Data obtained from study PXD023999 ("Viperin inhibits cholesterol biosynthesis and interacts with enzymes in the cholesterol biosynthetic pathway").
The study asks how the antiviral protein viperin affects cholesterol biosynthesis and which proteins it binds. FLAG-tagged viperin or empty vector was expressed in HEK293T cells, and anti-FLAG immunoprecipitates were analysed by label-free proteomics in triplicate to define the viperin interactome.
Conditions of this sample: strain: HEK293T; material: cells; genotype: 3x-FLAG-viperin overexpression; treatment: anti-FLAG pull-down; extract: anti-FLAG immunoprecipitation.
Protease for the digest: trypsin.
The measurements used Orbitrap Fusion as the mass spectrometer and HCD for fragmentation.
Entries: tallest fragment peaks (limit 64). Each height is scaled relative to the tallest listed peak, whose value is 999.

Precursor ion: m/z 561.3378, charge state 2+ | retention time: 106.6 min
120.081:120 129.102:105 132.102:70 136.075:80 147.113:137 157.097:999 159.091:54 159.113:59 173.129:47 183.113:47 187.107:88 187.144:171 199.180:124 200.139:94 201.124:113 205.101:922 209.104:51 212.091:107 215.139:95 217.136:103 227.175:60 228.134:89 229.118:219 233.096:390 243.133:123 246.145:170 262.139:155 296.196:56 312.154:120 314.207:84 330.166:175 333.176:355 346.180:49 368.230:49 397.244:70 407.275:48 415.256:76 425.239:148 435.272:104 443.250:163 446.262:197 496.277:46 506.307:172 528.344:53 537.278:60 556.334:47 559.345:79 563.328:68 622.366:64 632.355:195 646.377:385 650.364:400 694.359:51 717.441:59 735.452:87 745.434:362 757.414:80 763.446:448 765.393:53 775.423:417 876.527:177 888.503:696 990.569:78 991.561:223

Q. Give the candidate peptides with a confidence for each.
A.
- LIAHAGSLLNL (confidence 0.99)

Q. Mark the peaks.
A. 132.102 = y(1), 199.180 = a(2), 227.175 = b(2), 228.134 = y(2)-H2O, 229.118 = y(2)-NH3, 246.145 = y(2), 296.196 = internal-SLL-H2O, 314.207 = internal-SLL, 407.275 = a(4), 435.272 = b(4), 496.277 = y(10)-NH3++, 506.307 = b(5), 559.345 = y(5), 563.328 = b(6), 622.366 = a(7), 632.355 = b(7)-H2O, 650.364 = b(7), 735.452 = a(8), 745.434 = b(8)-H2O, 763.446 = b(8), 876.527 = b(9), 990.569 = b(10), 991.561 = y(10)-NH3

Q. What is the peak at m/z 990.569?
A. m/z: 990.569 | Ion: b(10) | Description: the first 10 residues (LIAHAGSLLN), charge 1+

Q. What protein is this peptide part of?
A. Nucleolar protein 58 (NOP58, Q9Y2X3), residues 298 to 308.